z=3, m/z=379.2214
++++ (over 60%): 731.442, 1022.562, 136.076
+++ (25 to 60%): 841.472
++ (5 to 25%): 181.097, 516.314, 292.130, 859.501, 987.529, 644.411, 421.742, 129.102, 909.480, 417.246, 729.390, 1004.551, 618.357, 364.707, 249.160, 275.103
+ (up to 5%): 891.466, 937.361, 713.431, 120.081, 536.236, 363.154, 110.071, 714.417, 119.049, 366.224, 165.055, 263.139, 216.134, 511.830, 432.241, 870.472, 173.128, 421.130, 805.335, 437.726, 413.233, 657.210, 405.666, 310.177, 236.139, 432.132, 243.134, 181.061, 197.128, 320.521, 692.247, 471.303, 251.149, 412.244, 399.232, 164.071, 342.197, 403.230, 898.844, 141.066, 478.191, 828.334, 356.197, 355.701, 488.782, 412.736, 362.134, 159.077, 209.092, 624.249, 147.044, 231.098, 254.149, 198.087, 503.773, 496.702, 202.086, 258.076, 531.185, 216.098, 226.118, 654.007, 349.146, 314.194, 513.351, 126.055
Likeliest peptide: IYQSKVREL
Certainty: secure
PTMs: none
Calculated mass: 1134.6397 Da
Precursor mass error: +2.3 ppm
Backbone bonds with an ion: 7 of 8
Protein match: DNA replication licensing factor MCM3 (MCM3, P25205)
Precursor neutral mass: 1134.642 Da
Assigned peaks:
136.076,imm(Y)
198.087,internal-QS-H2O
216.098,internal-QS
216.134,internal-SK
243.134,y2-H2O+
249.160,a2+
292.130,internal-YQ
314.194,y5-NH3++
366.224,y6++
399.232,y3-H2O+
417.246,y3+
421.742,y7-NH3++
471.303,internal-SKVR
516.314,y4+
644.411,y5+
713.431,y6-H2O+
714.417,y6-NH3+
731.442,y6+
859.501,y7+
987.529,b8-NH3+
1004.551,b8+
1022.562,y8+

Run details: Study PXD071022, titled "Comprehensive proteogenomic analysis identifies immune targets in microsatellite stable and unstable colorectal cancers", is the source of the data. Origin (species): Homo sapiens. The sample: material: primary tumor tissue (colon); clinical group: colorectal adenocarcinoma; extract: HLA class I peptides (W6/32 immunoprecipitation). The peptides were not produced by a protease digestion step. Acquisition was done on Orbitrap Ascend.